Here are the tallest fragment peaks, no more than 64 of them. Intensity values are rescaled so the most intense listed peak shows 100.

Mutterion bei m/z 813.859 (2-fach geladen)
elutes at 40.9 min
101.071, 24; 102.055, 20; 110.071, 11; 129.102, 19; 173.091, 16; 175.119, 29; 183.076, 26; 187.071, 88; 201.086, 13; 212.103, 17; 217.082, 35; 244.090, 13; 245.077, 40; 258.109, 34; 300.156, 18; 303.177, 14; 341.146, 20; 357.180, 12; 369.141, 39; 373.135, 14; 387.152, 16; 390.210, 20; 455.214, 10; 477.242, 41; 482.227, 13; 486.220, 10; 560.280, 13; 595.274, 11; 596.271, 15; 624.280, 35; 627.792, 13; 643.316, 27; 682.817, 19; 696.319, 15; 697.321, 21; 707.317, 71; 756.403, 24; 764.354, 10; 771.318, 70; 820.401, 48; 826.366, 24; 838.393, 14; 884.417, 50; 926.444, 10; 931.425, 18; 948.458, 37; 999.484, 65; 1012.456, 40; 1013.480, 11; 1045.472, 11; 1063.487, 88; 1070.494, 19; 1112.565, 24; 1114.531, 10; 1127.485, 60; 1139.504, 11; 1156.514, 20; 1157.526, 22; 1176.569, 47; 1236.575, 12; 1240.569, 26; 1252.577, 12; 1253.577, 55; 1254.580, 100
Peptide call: EAGELDQLM(ox)M(ox)SSQR
ID confidence: 99%
Other candidates: none
PTMs: oxidation on M9 and oxidation on M10
Calculated monoisotopic mass: 1625.7025 Da
From protein: AP2 domain transcription factor AP2X-7 (AP2X7, S8GDK2)
Residues: 585-598
Order taken from the database: E1-A2, Q7-L8
Interpreted peaks: imm(Q) 101.071; a1 102.055; a2 173.091; y1 175.119; b2-H2O 183.076; b2 201.086; b3 258.109; int. GEL 300.156; y2 303.177; int. LDQ 357.180; b4-H2O 369.141; b4 387.152; y3 390.210; y4 477.242; b5-H2O 482.227; int. ELDQ 486.220; y5-CH4SO 560.280; y5 624.280; y6-CH4SO 707.317; y6 771.318; y7-CH4SO 820.401; b8-H2O 838.393; y8-CH4SO 948.458; y8 1012.456; y9-CH4SO 1063.487; y9 1127.485; y10-CH4SO 1176.569; y10 1240.569

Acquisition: Derived from Toxoplasma gondii ME49. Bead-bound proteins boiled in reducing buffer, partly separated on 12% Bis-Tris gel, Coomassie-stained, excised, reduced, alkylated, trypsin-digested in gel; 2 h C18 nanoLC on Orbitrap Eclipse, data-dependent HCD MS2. Sample conditions: strain: ME49; extract: in-gel tryptic digest. Proteins were cut into peptides with trypsin. MS/MS acquired on Orbitrap Eclipse.